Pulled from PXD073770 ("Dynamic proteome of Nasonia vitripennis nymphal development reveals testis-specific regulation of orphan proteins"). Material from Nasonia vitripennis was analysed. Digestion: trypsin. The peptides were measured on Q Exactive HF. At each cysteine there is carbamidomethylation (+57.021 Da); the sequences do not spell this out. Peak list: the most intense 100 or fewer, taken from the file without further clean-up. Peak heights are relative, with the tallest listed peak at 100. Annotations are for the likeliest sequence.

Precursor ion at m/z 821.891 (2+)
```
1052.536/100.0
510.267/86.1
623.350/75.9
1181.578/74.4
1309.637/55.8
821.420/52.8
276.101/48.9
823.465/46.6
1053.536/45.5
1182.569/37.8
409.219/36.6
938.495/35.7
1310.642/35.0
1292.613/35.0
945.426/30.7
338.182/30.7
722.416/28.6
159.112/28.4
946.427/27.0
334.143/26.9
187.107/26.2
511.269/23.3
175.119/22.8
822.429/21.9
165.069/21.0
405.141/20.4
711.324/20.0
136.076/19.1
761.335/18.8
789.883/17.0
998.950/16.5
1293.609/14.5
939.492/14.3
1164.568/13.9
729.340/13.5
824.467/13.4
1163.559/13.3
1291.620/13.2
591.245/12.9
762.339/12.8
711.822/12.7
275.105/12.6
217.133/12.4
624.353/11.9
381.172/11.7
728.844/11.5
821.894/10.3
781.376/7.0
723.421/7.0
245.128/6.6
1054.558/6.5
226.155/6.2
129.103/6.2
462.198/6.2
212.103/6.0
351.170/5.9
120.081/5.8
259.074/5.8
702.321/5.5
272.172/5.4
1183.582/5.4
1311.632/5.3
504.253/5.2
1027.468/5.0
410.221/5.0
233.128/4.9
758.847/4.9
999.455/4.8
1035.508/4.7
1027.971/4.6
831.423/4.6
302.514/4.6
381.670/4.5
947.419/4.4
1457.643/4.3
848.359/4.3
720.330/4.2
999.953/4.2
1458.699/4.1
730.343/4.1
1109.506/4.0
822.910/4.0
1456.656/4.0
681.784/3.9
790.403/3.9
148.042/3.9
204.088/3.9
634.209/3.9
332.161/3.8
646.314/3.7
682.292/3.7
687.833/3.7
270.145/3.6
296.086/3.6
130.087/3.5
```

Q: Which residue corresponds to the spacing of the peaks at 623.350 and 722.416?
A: They sit 99.066 apart, and that matches valine (V) (residue mass 99.068).

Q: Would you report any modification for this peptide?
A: Yes. Modification entry: oxidation on M3.

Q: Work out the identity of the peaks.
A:
| m/z | ion |
|---|---|
| 1052.536 | y9 |
| 510.267 | y4 |
| 623.350 | y5 |
| 1181.578 | y10 |
| 1309.637 | y11 |
| 276.101 | int. M(ox)Q |
| 1053.536 | y9 iso1 |
| 409.219 | y3 |
| 938.495 | y8 |
| 1310.642 | y11 iso1 |
| 1292.613 | y11-NH3 |
| 338.182 | y2 |
| 722.416 | y6 |
| 159.112 | a2 |
| 334.143 | b3 |
| 187.107 | b2 |
| 511.269 | y4 iso1 |
| 175.119 | y1 |
| 405.141 | int. M(ox)QE |
| 136.076 | immonium Y |
| 1293.609 | y11-NH3 iso1 |
| 939.492 | y8 iso1 |
| 1164.568 | y10-H2O iso1 |
| 729.340 | y12^2 iso1 |
| 1163.559 | y10-H2O |
| 1291.620 | y11-H2O |
| 591.245 | b5 |
| 624.353 | y5 iso1 |
| 728.844 | y12^2 |
| 821.894 | precursor^2 |
| 723.421 | y6 iso1 |
| 462.198 | b4 |
| 410.221 | y3 iso1 |
| 1035.508 | y9-NH3 |
| 720.330 | y12-NH3^2 |
| 646.314 | y11-H2O^2 |
| 270.145 | b3-CH4SO |

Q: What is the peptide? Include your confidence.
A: SVM(ox)QENDTVITAYR (confidence 99%)

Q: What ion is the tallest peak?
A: Ion y9 is the peak at m/z 1052.536: the last 9 residues (NDTVITAYR), charge 1+.

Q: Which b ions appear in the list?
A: b2, b3, b4 and b5.